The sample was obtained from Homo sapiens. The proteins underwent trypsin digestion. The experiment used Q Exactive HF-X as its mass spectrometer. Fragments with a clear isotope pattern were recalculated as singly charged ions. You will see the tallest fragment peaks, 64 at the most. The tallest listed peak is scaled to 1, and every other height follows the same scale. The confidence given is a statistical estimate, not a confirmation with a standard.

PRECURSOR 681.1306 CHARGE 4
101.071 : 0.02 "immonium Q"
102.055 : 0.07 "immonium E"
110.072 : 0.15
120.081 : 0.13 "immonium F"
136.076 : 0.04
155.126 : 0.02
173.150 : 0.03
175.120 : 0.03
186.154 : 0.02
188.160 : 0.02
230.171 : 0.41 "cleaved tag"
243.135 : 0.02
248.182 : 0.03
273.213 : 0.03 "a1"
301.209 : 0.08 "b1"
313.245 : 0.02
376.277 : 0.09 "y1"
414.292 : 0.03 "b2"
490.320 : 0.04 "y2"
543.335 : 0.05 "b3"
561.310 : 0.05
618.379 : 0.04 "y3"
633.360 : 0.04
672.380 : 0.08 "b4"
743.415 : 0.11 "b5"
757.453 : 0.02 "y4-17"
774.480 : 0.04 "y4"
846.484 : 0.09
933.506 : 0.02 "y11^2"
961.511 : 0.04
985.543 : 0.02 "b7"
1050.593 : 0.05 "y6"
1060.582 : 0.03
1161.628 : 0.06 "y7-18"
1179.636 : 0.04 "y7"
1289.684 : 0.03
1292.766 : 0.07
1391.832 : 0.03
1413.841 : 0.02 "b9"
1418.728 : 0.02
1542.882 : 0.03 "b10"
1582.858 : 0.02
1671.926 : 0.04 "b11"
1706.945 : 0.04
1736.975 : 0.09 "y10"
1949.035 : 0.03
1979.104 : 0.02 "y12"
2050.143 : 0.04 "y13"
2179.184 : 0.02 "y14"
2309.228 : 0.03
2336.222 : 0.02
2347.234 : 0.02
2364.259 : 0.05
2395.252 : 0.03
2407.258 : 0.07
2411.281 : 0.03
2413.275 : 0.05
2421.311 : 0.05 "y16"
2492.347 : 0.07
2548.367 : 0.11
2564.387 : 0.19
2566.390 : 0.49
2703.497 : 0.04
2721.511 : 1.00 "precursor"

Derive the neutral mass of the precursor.
Applying (m/z − 1.00728) × 4 yields 2720.493 Da.

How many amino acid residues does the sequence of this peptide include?
The peptide has 17 residues.

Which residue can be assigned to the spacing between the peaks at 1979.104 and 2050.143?
The match is alanine (A): gap 71.039, residue mass 71.037.

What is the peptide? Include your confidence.
#1 [TMT6plex]-ALEEALEAK[TMT6plex]EEFERQNK[TMT6plex] (confidence 0.99)

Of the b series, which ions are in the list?
b1, b2, b3, b4, b5, b7, b9, b10 and b11.

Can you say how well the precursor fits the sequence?
The mass error is -0.8 ppm, as the calculated m/z is 681.1311.